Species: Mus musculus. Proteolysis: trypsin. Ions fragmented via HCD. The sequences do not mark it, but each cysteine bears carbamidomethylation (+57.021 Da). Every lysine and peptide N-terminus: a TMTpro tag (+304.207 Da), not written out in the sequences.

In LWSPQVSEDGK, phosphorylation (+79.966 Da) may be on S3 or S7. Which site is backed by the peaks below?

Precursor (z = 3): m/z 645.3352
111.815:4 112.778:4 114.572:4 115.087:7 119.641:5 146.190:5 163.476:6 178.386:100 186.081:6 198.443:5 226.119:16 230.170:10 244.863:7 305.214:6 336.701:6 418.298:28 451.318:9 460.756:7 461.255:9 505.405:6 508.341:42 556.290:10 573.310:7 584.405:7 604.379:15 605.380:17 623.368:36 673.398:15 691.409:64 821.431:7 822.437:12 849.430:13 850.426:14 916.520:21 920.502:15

The location is S7: LWSPQVS(ph)EDGK. For b3 at 691.409 and b5 at 916.520, S7 gives a match and placement on S3 gives none.

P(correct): 99%
Interpreted peaks:
- y1, 451.318
- y2, 508.341
- y3, 623.368
- b1, 418.298
- b2, 604.379
- b3, 691.409
- b5, 916.520
- y5-H3PO4, 821.431
- y6-H3PO4, 920.502
- y6-H3PO4 2+, 460.756
- y8-H3PO4 2+, 573.310
- b3-H2O, 673.398
- internal PQ, 226.119
- cleaved tag, 305.214